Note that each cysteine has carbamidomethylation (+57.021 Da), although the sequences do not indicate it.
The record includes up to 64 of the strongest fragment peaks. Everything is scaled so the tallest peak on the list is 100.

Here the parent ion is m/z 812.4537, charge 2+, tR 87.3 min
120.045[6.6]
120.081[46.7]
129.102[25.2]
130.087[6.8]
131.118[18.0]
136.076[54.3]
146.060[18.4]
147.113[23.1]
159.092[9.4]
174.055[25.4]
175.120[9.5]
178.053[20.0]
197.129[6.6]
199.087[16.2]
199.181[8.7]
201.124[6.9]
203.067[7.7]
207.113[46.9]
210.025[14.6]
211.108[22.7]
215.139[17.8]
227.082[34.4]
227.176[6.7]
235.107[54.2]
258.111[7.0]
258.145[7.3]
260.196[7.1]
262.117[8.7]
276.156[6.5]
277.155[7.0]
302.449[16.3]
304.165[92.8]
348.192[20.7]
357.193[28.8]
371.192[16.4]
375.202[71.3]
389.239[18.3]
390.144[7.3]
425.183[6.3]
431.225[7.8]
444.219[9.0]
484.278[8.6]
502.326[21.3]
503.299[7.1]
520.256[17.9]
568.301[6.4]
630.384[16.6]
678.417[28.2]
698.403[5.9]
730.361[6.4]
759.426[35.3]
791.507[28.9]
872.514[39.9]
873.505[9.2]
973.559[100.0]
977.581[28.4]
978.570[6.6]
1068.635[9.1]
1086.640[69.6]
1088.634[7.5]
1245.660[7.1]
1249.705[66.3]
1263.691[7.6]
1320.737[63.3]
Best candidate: LW[+3.9949]AYLTIEQLLEK
Assignment confidence: fairly high
Runners-up: n/a
Modified residues: oxidation to kynurenine on W2
Theoretical neutral mass: 1622.8920 Da
Precursor error: +0.5 ppm
Cleavages seen: 11 of 12
Protein's organism: Homo sapiens
Stretches of unproven order: L1-W2
Assignments:
120.045[6.6] [n/a]
120.081[46.7] [n/a]
129.102[25.2] [y_1-H2O]
130.087[6.8] [y_1-NH3]
131.118[18.0] [n/a]
136.076[54.3] [imm. Y]
146.060[18.4] [n/a]
147.113[23.1] [y_1]
159.092[9.4] [imm. W]
174.055[25.4] [n/a]
175.120[9.5] [n/a]
178.053[20.0] [n/a]
197.129[6.6] [int LT-H2O]
199.087[16.2] [n/a]
199.181[8.7] [int LL-CO]
201.124[6.9] [n/a]
203.067[7.7] [n/a]
207.113[46.9] [int AY-CO]
210.025[14.6] [n/a]
211.108[22.7] [n/a]
215.139[17.8] [int LT]
227.082[34.4] [n/a]
227.176[6.7] [int LL]
235.107[54.2] [int AY]
258.111[7.0] [int EQ]
258.145[7.3] [y_2-H2O]
260.196[7.1] [n/a]
262.117[8.7] [int W[+3.9949]A]
276.156[6.5] [y_2]
277.155[7.0] [int YL]
302.449[16.3] [n/a]
304.165[92.8] [b_2]
348.192[20.7] [int AYL]
357.193[28.8] [b_3-H2O]
371.192[16.4] [int IEQ]
375.202[71.3] [b_3]
389.239[18.3] [y_3]
390.144[7.3] [n/a]
425.183[6.3] [int W[+3.9949]AY]
431.225[7.8] [n/a]
444.219[9.0] [n/a]
484.278[8.6] [int IEQL]
502.326[21.3] [y_4]
503.299[7.1] [n/a]
520.256[17.9] [b_4-H2O]
568.301[6.4] [n/a]
630.384[16.6] [y_5]
678.417[28.2] [n/a]
698.403[5.9] [n/a]
730.361[6.4] [n/a]
759.426[35.3] [y_6]
791.507[28.9] [n/a]
872.514[39.9] [y_7]
873.505[9.2] [n/a]
973.559[100.0] [y_8]
977.581[28.4] [n/a]
978.570[6.6] [n/a]
1068.635[9.1] [y_9-H2O]
1086.640[69.6] [y_9]
1088.634[7.5] [n/a]
1245.660[7.1] [n/a]
1249.705[66.3] [y_10]
1263.691[7.6] [n/a]
1320.737[63.3] [y_11]

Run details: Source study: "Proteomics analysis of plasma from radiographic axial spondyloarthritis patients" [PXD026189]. The biological source of the sample is Homo sapiens. Sample details: material: depleted plasma; time: baseline; treatment: none (pre-treatment); clinical group: axial spondyloarthritis, responder. The protein sample was treated with trypsin for digestion. Data were collected on Q Exactive HF.